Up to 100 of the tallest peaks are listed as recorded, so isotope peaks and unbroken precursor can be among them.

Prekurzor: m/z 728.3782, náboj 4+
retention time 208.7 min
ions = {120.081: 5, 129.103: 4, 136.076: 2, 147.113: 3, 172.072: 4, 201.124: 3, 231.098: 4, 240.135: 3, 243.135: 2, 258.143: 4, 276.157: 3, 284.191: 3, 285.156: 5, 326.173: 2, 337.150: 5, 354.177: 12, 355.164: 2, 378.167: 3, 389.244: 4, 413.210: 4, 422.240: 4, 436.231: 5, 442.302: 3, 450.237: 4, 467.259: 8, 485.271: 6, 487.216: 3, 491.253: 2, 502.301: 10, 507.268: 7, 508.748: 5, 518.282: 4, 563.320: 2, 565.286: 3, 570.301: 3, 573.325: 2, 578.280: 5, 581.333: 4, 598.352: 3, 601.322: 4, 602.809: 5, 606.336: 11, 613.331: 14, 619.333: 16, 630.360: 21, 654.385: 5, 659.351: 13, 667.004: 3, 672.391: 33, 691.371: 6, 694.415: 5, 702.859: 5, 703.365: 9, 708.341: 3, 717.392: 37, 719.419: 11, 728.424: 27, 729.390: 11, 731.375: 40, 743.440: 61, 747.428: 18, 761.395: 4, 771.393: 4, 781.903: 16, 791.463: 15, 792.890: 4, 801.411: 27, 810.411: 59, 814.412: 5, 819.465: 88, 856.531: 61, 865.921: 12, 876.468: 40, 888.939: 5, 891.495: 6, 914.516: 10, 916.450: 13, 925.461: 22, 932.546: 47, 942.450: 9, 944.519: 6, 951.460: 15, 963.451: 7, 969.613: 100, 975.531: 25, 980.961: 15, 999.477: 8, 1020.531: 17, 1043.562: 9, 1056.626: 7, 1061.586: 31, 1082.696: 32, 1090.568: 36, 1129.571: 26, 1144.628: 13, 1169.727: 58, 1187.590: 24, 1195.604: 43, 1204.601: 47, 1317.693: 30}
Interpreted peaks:
- 120.081: F immonium
- 129.103: y1-H2O
- 147.113: y1
- 201.124: internal TV
- 231.098: internal TE
- 243.135: internal IE
- 258.143: y2-H2O
- 276.157: y2
- 378.167: internal TEF
- 389.244: y3
- 442.302: b4
- 491.253: internal TEFI
- 518.282: y4
- 601.322: y5-H2O
- 602.809: y10²⁺
- 619.333: y5
- 654.385: b6-H2O
- 659.351: y11²⁺
- 672.391: b6
- 702.859: y12²⁺
- 731.375: y13²⁺
- 747.428: y6
- 781.903: y14²⁺
- 791.463: a7
- 801.411: y15-H2O²⁺
- 810.411: y15²⁺
- 819.465: b7
- 865.921: y16-H2O²⁺
- 876.468: y7
- 916.450: y17-H2O²⁺
- 925.461: y17²⁺
- 932.546: b8
- 975.531: y8
- 980.961: y18-H2O²⁺
- 1061.586: b9
- 1090.568: y9
- 1144.628: b10-H2O
- 1187.590: y10-NH3
- 1204.601: y10
- 1317.693: y11
Best match: KITVTEFIETEGTGSLNDVEKTELEK (prob. 0.99)
Molecular formula: C126H208N30O48
Calculated monoisotopic mass: 2909.4757 Da
Precursor error: +2.7 ppm
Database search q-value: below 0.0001
Precursor neutral mass: 2909.484 Da
Probably mixed in: GNISILLLQNGLAK (2+), giving b2 172.072, b3 285.156, b5 485.271, y5 502.301, y6 630.360, y7 743.440, y8 856.531, y9 969.613, y10 1082.696, y11 1169.727

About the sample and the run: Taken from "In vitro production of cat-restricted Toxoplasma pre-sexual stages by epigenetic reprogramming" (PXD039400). The study covers Homo sapiens and Toxoplasma gondii RH. Experimental condition: strain: RH AP2XII-1 mAID / AP2XI-2 mAID; material: infected human foreskin fibroblast cells; genotype: AP2XII-1 and AP2XI-2 conditional double knockdown (auxin-inducible degron); treatment: indole-3-acetic acid (AP2 depletion); time: 48 h; medium: DMEM with 10% fetal bovine serum. Enzymatic digestion was performed using trypsin. MS instrument: Q Exactive HF.